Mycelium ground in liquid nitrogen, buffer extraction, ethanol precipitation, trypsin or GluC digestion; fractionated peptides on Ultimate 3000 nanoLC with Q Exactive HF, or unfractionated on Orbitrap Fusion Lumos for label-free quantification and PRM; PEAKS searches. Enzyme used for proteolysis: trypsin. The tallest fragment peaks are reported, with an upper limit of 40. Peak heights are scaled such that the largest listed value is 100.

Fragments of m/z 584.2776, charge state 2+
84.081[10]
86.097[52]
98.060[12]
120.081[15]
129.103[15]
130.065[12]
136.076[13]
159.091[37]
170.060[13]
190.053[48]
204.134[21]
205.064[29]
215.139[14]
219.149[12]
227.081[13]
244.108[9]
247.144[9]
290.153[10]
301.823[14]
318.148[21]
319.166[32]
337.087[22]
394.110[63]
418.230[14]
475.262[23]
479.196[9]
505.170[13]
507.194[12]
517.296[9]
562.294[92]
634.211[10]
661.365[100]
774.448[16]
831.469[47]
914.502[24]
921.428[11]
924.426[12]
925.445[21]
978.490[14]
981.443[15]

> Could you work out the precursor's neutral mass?
That works out to 1166.541 Da: (m/z − 1.00728) × 2.

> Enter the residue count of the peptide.
It contains 11 residues.

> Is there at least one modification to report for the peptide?
Yes, it carries acetylation on the N-terminus, oxidation on M1 and oxidation on M2.

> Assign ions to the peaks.
475.262 [y5] | 562.294 [y6] | 661.365 [y7] | 774.448 [y8] | 831.469 [y9] | 190.053 [b1] | 337.087 [b2] | 394.110 [b3] | 507.194 [b4] | 914.502 [y10-64] | 479.196 [a4] | 205.064 [internal-M[+15.9949]G] | 318.148 [internal-M[+15.9949]GL] | 86.097 [immonium L/I]

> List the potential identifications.
[+42.0106]-M[+15.9949]M[+15.9949]GLVSGVSGR (high, 99%)

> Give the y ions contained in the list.
y5, y6, y7, y8 and y9.